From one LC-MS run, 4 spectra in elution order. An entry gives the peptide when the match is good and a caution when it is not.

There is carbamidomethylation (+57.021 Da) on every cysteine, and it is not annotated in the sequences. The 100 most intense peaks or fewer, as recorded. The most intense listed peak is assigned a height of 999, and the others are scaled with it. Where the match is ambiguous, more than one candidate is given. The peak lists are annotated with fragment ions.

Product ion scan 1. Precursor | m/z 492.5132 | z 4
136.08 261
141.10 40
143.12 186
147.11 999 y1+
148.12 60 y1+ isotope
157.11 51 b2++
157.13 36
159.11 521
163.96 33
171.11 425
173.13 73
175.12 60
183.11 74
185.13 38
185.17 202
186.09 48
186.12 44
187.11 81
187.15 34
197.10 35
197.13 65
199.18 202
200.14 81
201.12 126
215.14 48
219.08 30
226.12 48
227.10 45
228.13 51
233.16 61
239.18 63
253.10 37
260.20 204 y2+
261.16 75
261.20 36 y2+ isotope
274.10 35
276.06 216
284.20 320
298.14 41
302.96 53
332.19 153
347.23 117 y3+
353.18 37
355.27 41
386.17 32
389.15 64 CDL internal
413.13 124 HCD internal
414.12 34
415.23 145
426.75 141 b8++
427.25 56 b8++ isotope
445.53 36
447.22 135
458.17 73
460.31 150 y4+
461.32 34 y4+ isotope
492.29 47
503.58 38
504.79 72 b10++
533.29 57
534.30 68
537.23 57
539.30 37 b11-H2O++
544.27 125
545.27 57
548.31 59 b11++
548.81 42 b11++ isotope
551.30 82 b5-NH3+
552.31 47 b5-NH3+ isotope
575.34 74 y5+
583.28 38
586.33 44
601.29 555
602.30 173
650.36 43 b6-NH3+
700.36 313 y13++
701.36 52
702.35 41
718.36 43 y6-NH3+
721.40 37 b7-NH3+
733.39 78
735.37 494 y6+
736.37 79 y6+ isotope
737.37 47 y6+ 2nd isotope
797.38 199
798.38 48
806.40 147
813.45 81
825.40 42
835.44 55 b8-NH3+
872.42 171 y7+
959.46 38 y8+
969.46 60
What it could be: {"RRAPSVANVGSHCDLSLK": 0.99}
Calculated monoisotopic mass: 1966.0167 Da
Mass error: +3.6 ppm
Protein's organism: Homo sapiens

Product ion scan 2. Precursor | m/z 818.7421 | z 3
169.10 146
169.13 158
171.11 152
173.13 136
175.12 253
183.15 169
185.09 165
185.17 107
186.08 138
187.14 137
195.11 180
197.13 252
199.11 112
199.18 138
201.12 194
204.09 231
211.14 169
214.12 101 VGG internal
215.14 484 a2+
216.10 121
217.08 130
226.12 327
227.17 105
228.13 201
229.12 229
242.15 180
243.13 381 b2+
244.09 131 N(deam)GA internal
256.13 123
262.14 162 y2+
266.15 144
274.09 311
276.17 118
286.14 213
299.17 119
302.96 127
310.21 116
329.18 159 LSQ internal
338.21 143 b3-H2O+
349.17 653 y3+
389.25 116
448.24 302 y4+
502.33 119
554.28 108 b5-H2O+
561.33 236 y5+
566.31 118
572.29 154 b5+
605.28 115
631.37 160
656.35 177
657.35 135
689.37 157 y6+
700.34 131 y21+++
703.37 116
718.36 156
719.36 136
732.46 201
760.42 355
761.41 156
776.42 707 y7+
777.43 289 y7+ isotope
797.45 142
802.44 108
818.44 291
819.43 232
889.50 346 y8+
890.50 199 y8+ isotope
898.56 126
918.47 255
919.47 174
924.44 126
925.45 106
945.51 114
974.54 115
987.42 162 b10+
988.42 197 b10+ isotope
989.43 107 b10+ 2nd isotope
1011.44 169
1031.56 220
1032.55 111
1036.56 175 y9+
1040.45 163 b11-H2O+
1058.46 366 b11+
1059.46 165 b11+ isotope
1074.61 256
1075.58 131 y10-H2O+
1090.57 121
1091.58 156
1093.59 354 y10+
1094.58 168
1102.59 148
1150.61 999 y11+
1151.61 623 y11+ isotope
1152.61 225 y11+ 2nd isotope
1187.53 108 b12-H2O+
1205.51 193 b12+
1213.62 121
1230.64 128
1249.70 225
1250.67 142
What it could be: {"EIIDTN(deam)GAGDAFVGGFLSQLVSDK": 0.99}
Calculated monoisotopic mass: 2453.1962 Da
Mass error: +3.4 ppm
Protein's organism: Homo sapiens

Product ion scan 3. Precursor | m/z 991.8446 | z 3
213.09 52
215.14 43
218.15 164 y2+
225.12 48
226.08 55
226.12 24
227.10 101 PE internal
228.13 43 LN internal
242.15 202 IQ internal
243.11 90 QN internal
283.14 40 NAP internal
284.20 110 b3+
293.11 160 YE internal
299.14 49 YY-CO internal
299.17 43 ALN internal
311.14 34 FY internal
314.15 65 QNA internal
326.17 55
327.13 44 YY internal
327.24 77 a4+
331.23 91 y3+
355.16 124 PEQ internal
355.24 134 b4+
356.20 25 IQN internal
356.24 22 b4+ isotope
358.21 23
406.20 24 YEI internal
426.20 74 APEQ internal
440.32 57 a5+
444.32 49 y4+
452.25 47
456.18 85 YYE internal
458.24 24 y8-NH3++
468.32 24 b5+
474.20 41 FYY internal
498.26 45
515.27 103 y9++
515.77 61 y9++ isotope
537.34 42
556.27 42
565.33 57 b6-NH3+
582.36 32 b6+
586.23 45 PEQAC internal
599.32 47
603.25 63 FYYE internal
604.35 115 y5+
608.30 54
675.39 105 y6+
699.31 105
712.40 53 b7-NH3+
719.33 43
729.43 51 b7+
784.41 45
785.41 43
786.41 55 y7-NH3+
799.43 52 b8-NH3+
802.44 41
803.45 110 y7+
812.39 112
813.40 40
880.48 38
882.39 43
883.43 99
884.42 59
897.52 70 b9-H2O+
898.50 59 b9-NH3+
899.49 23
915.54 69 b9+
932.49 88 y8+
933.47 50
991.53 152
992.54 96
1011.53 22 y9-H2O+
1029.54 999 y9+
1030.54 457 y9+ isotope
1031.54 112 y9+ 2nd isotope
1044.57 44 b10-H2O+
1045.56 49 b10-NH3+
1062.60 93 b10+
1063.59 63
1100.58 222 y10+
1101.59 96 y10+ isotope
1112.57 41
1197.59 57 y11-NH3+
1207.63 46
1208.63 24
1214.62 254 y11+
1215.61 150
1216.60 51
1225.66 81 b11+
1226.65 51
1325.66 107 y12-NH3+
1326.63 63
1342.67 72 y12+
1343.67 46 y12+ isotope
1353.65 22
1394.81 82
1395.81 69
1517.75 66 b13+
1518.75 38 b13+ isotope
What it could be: {"LGLALNFSVFYYEIQNAPEQACLLAK via the M+1 peak": 0.60, "LGLALNFSVFYYEIQN(deam)APEQACLLAK": 0.25, "LGLALNFSVFYYEIQ(deam)NAPEQACLLAK": 0.05}
Protein's organism: Homo sapiens

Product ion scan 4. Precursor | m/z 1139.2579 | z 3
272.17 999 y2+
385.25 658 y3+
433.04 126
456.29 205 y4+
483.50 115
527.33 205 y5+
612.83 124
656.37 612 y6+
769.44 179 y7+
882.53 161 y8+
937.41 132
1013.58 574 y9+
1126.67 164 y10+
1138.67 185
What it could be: {"YNLINEYFLVGVTEELEDFIMLLEAALPR via the M+1 peak": 0.80, "none of these": 0.20}

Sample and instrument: Organism: Homo sapiens. Experimental condition: material: cell line; strain: JHOS4. Proteolytic enzyme: trypsin. Ion dissociation was performed by HCD.